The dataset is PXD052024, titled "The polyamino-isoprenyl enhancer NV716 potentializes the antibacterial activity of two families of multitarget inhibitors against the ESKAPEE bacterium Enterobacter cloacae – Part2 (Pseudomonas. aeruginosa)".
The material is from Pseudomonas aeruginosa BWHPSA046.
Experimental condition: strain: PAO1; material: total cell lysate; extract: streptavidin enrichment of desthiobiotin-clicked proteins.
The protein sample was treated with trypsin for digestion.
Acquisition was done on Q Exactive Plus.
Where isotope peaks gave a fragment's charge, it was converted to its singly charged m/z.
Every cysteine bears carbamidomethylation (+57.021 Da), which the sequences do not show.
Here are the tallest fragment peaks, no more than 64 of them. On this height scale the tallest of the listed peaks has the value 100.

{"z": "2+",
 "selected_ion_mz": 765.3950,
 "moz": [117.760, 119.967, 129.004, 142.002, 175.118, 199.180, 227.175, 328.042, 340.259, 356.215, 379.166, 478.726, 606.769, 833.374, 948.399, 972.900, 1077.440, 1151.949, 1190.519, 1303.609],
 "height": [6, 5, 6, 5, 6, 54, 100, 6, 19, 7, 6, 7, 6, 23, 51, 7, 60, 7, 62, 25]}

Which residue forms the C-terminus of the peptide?
Arginine, R.

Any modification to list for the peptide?
None.

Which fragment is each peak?
175.118 [y1], 833.374 [y7], 948.399 [y8], 1077.440 [y9], 1190.519 [y10], 1303.609 [y11], 227.175 [b2], 340.259 [b3], 199.180 [a2], 356.215 [internal ILE]

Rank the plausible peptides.
  LLILEDSQNEAER | 99%

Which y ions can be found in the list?
y1, y7, y8, y9, y10 and y11.

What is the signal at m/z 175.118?
That's y1 at m/z 175.118, in other words the last residue (R), charge 1+.

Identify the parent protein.
Cyclic di-GMP phosphodiesterase YfgF (yfgF_1, A0A077T313), residues 10 to 22 (other genes whose proteins hold it: 4).

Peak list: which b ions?
b2 and b3.